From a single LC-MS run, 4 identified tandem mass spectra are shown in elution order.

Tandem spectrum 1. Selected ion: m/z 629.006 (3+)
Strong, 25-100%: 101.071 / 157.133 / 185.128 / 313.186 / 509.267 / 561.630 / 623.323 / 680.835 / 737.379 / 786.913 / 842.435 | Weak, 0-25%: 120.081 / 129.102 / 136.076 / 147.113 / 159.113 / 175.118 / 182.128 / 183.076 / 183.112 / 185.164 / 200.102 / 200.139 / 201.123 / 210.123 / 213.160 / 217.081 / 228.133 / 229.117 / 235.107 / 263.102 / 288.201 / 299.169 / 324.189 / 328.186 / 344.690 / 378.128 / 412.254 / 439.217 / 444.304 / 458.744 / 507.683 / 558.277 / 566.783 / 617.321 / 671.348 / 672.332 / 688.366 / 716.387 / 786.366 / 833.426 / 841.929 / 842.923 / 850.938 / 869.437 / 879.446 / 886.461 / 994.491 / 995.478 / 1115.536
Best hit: LAQVLDIDTLDEDRLR, very strong
PTMs: none; Backbone bonds with an ion: 13 of 15; Precursor neutral mass: 1883.996 Da; Order taken from the database: L10-D11, E12-D13
Fragment ions: 101.07 (imm Q); 157.13 (a2); 175.12 (y1); 185.13 (b2); 185.16 (internal VL-CO); 200.10 (internal AQ); 200.14 (internal QV-CO); 201.12 (internal LD-CO); 213.16 (internal VL); 217.08 (internal DT); 228.13 (internal QV); 229.12 (internal LD); 288.20 (y2); 299.17 (internal AQV); 313.19 (b3); 328.19 (internal VLD); 344.69 (y5^2); 412.25 (b4); 444.30 (y3); 458.74 (y7^2); 509.27 (y8^2); 566.78 (y9^2); 623.32 (y10^2); 671.35 (y5-NH3); 680.84 (y11^2); 688.37 (y5); 737.38 (y12^2); 786.37 (y6-NH3); 786.91 (y13^2); 841.93 (y14-H2O^2); 842.44 (y14-NH3^2); 850.94 (y14^2); 886.46 (y15^2); 1115.54 (y9-NH3)

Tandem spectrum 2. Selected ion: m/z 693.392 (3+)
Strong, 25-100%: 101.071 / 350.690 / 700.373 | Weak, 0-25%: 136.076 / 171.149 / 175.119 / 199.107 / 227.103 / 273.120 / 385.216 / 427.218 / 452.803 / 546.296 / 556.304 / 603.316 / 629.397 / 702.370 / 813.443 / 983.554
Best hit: GSQLGLPEVTLGLLPGGGGVTR, strong
PTMs: none; Backbone bonds with an ion: 8 of 21; Precursor neutral mass: 2077.154 Da; Order taken from the database: G1-Q3, L4-L6, P7-L11, G12-L13, G17-T21
Fragment ions: 101.07 (imm Q); 175.12 (y1); 199.11 (internal PE-CO); 227.10 (internal PE); 273.12 (b3); 350.69 (y8^2); 427.22 (internal PEVT); 546.30 (y6); 556.30 (b6); 603.32 (y7); 700.37 (y8); 813.44 (y9); 983.55 (y11)

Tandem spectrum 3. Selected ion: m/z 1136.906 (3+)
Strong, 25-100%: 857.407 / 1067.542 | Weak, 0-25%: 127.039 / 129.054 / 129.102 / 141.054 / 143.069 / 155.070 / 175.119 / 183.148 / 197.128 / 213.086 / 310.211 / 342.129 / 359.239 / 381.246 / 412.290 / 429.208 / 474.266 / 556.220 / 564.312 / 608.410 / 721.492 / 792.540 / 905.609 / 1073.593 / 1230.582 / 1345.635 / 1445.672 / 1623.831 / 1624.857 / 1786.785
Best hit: KLGIPVIAILDTNC(cam)DPDEVDYPIPGNDDAIR, strong
PTMs: carbamidomethylation on C14; Backbone bonds with an ion: 11 of 30; Precursor neutral mass: 3407.696 Da; Order taken from the database: K1-I4, P5-V6, L10-V19, D20-Y21, P22-I23, P24-D27, A29-I30
Fragment ions: 175.12 (y1); 197.13 (internal PV); 213.09 (internal DP); 310.21 (internal IPV); 342.13 (internal PDE); 359.24 (y3); 381.25 (internal LGIP); 412.29 (b4); 429.21 (y8^2); 474.27 (y4); 556.22 (internal PDEVD); 608.41 (b6); 721.49 (b7); 792.54 (b8); 857.41 (y8); 905.61 (b9); 1067.54 (y10); 1345.64 (y12)

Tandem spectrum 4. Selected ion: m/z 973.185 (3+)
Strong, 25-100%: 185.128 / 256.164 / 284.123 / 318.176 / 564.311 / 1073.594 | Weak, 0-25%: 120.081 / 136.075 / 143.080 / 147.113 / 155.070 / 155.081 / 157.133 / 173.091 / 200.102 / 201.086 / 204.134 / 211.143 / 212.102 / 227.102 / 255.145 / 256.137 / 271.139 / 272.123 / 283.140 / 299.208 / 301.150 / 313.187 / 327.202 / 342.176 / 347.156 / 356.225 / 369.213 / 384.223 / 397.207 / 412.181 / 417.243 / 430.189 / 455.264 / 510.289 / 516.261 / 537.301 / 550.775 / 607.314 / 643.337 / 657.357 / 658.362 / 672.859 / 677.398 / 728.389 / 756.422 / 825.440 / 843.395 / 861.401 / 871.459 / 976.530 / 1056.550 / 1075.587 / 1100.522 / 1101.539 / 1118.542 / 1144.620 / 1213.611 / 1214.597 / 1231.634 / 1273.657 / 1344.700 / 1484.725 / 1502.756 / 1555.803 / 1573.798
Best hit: ALAAGASTAM(ox)LGSLLAGTAEAPGELIFVNGK, very strong
PTMs: oxidation on M10; Backbone bonds with an ion: 22 of 30; Precursor neutral mass: 2916.533 Da; Order taken from the database: A1-L2, S7-T8, A9-M10, L11-S13, G17-T18, G23-L25
Fragment ions: 120.08 (imm F); 143.08 (internal AA); 147.11 (y1); 155.08 (internal PG); 157.13 (a2); 173.09 (internal TA); 185.13 (b2); 200.10 (internal AAG); 201.09 (internal AE); 204.13 (y2); 256.16 (b3); 271.14 (internal VNG); 272.12 (internal AEA); 284.12 (internal PGE); 299.21 (a4); 301.15 (y3-NH3); 313.19 (internal LAAG); 318.18 (y3); 327.20 (b4); 356.23 (a5); 384.22 (b5); 397.21 (internal PGEL); 417.24 (y4); 455.26 (b6); 510.29 (internal PGELI); 537.30 (y10^2); 564.31 (y5); 643.34 (b8); 657.36 (internal PGELIF); 672.86 (y13^2); 677.40 (y6); 843.40 (b10-H2O); 861.40 (b10); 976.53 (y9); 1056.55 (y10-NH3); 1073.59 (y10); 1100.52 (b13-H2O); 1118.54 (b13); 1144.62 (y11); 1213.61 (b14-H2O); 1231.63 (b14); 1273.66 (y12); 1344.70 (b15); 1502.76 (y15); 1555.80 (b18-H2O); 1573.80 (b18)

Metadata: FLAG immunoprecipitation from cell lysates; reduction with TCEP, alkylation with iodoacetamide, trypsin digestion 16 h at 37 °C, C18 cleanup; LC-MS/MS on Orbitrap, Proteome Discoverer results. Experimental condition: organism: Mycobacterium smegmatis; material: cell lysate immunoprecipitate; treatment: anti-FLAG pull-down; time: 12 h growth. The digesting enzyme was trypsin. MS2 spectra: HCD, acquired on orbitrap.